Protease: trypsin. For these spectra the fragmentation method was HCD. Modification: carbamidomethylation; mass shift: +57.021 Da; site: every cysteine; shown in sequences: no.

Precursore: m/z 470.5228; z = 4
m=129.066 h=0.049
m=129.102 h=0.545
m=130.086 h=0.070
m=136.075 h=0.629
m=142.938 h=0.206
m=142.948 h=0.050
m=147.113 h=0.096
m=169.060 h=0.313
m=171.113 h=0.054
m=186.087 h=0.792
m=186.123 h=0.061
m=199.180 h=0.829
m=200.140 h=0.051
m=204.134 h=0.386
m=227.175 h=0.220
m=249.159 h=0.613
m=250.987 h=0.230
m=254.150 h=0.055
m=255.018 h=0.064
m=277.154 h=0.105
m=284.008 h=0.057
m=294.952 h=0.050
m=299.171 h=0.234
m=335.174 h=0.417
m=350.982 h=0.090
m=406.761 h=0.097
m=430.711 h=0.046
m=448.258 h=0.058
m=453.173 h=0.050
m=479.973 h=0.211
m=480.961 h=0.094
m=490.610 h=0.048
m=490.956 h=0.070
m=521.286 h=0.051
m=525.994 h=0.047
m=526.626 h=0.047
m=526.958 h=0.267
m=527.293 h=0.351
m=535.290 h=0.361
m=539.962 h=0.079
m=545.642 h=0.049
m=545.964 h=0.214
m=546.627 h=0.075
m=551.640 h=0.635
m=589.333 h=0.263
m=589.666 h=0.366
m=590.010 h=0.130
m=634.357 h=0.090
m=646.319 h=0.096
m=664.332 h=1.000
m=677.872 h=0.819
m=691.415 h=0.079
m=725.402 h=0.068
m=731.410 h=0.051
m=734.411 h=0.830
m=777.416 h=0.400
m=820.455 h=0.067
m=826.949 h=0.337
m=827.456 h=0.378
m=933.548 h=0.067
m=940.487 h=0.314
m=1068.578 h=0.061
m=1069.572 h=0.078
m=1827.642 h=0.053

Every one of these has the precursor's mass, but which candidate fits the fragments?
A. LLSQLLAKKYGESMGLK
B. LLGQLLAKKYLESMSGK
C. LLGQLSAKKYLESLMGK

Choice C, LLGQLSAKKYLESLMGK. For the b and y ions, the match counts are 8 for A, 8 for B and 16 for C.

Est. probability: 0.99
Annotation: 664.332 (y6), 734.411 (y13++), 199.180 (a2), 677.872 (y12++), 186.087 (internal GQ), 551.640 (y15+++), 136.075 (immonium Y), 249.159 (internal YL-CO), 129.102 (y1-H2O), 335.174 (y3), 777.416 (y7), 204.134 (y2), 827.456 (y15++ isotope), 589.666 (y16+++ isotope), 535.290 (y5), 826.949 (y15++), 940.487 (y8), 589.333 (y16+++), 299.171 (internal LGQ), 227.175 (b2), 277.154 (internal YL), 147.113 (y1), 646.319 (y6-H2O), 634.357 (y11++), 1069.572 (y9 isotope), 130.086 (y1-NH3), 725.402 (y13-H2O++), 186.123 (y2-H2O), 1068.578 (y9), 448.258 (y4), 171.113 (internal LG), 200.140 (internal AK)